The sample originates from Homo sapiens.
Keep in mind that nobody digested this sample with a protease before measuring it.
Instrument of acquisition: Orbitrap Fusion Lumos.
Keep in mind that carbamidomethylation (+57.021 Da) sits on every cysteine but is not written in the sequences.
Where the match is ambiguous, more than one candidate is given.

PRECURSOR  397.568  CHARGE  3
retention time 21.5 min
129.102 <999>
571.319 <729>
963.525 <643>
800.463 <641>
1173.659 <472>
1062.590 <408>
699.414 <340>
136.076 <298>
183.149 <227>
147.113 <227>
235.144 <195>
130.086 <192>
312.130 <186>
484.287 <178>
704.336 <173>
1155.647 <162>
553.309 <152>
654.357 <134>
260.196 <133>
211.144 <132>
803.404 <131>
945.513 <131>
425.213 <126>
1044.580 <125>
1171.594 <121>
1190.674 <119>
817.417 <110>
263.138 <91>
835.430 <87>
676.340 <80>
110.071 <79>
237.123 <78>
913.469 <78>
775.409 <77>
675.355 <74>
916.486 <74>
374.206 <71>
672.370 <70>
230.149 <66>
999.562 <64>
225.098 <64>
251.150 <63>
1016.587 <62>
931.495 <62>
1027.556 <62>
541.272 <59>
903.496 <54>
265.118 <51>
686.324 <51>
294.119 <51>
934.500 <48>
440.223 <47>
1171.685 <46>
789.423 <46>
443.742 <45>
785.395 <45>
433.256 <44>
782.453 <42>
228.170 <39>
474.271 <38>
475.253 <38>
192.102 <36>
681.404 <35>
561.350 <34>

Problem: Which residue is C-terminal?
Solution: Lysine [K].

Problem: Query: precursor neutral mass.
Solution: The calculation (m/z − 1.00728) × 3 returns 1189.682 Da.

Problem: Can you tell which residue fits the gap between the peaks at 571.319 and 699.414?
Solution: The step is 128.095; lysine (K) has residue mass 128.095 and matches it.

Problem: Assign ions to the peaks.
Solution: 129.102 -> y1-H2O | 571.319 -> y5 | 963.525 -> y8 | 800.463 -> y7 | 1062.590 -> y9 | 699.414 -> y6 | 136.076 -> imm(Y) | 147.113 -> y1 | 235.144 -> VY-CO internal | 130.086 -> y1-NH3 | 312.130 -> SSH internal | 484.287 -> y4 | 553.309 -> y5-H2O | 260.196 -> y2 | 211.144 -> b2-NH3 | 945.513 -> y8-H2O | 425.213 -> SSHL internal | 1044.580 -> b9 | 263.138 -> VY internal | 110.071 -> imm(H) | 237.123 -> YT-CO internal | 374.206 -> b3-NH3 | 230.149 -> TK internal | 225.098 -> SH internal | 251.150 -> HL internal | 1016.587 -> a9 | 931.495 -> b8 | 1027.556 -> b9-NH3 | 265.118 -> YT internal | 294.119 -> SSH-H2O internal | 440.223 -> KSSH internal | 782.453 -> y7-H2O | 228.170 -> b2 | 474.271 -> b4-H2O | 475.253 -> b4-NH3 | 681.404 -> y6-H2O

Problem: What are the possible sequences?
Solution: KVYTKSSHLK (confident, 99%)